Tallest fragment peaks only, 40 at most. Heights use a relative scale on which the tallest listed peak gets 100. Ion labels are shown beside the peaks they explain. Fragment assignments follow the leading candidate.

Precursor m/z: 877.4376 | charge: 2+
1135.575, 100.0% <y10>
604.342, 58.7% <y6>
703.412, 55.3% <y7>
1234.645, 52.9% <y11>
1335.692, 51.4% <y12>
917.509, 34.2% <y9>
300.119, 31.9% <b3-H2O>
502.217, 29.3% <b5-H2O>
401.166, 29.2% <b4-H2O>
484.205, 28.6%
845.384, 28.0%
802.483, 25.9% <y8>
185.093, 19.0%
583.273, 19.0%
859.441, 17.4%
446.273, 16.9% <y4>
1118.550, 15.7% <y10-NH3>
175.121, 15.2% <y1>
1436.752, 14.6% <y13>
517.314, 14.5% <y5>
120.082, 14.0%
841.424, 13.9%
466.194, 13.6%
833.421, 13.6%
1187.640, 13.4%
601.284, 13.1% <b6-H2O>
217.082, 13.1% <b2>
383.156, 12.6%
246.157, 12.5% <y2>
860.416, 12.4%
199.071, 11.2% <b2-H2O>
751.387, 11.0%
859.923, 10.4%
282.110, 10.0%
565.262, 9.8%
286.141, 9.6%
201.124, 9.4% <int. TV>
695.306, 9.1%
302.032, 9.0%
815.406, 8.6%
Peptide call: DTTTTVW[+31.9898]DVVSATVAR (confidence 90%)
Chemical formula: C74H120N20O29
Explained intensity: 68%
Cleavages seen: 13 of 15
Taxon: Homo sapiens
Order taken from the database: D1-T2, T13-V14

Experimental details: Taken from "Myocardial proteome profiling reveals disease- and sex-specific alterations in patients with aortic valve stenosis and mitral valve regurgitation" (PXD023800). The biological source of the sample is Homo sapiens. The sample: run type: pooled QC; method: Q Exactive HF-X, label-free data-dependent acquisition, unfractionated. Digestion: trypsin. The spectra were recorded with HCD fragmentation.